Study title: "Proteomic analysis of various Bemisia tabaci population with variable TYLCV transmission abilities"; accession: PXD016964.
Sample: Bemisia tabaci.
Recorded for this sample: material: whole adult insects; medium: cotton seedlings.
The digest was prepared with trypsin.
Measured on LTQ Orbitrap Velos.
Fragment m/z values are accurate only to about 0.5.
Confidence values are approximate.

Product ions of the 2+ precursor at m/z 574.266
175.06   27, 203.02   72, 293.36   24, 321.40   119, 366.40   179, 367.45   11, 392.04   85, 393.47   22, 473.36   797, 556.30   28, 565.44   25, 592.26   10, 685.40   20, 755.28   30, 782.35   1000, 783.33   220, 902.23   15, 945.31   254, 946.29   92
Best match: AMYPEYFAR [0.99]
PTMs: none | Matched intensity: 87% | Bonds covered: 6 of 8 | Order not fixed by the main ion series: A1-M2, A8-R9
Peaks accounted for:
782.35 → y6
473.36 → y7++
945.31 → y7
783.33 → y6 13C
946.29 → y7 13C
392.04 → y6++
203.02 → b2
755.28 → b6
556.30 → y4
565.44 → precursor-H2O++
685.40 → y5
902.23 → b7
592.26 → b5